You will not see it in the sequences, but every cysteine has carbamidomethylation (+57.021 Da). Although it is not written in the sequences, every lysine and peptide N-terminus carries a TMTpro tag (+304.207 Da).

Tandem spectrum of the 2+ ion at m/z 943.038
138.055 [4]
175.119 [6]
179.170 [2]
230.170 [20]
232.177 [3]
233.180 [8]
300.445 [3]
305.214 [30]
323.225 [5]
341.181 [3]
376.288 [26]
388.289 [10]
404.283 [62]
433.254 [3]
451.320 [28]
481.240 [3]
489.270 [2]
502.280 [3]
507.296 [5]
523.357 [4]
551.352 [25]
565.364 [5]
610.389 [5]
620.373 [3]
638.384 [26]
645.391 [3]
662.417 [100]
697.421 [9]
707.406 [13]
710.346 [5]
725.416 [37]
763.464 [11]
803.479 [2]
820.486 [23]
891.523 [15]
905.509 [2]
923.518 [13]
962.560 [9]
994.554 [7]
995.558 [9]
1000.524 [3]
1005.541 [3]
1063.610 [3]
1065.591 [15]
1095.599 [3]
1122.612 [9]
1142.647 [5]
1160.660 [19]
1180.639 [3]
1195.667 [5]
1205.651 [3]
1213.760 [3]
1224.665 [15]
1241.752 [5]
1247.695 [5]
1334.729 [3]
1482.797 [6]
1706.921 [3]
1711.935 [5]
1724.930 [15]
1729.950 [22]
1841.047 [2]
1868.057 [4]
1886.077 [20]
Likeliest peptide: VFSSPTAAGTPNK
Estimated probability: 0.99
Formula: C72[13C]14H139N17[15N]4O25
Calculated mass: 1884.0602 Da
Matched intensity: 71%
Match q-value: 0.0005
Protein: Caldesmon (CALD1, Q05682)
Taxon: Homo sapiens
Measured neutral mass: 1884.061 Da
Specificity: one end was not made by the enzyme
Residues whose order the peaks leave open: none
Annotated peaks: {"305.21": "intact tag", "341.18": "internal PTAA", "376.29": "a1", "404.28": "b1", "451.32": "y1", "523.36": "a2", "551.35": "b2", "565.36": "y2", "610.39": "a3", "620.37": "b3-H2O", "638.38": "b3", "645.39": "y3-NH3", "662.42": "y3", "697.42": "a4", "707.41": "b4-H2O", "725.42": "b4", "763.46": "y4", "820.49": "y5", "891.52": "y6", "905.51": "b6-H2O", "923.52": "b6", "962.56": "y7", "994.55": "b7", "1063.61": "y8", "1065.59": "b8", "1122.61": "b9", "1142.65": "y9-H2O", "1160.66": "y9", "1205.65": "b10-H2O", "1247.70": "y10", "1334.73": "y11"}

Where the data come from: Material from Homo sapiens was analysed. Protease: trypsin. Instrument for these spectra: Q Exactive HF-X. Fragment peaks have been charge-reduced to 1+ wherever their charge could be determined.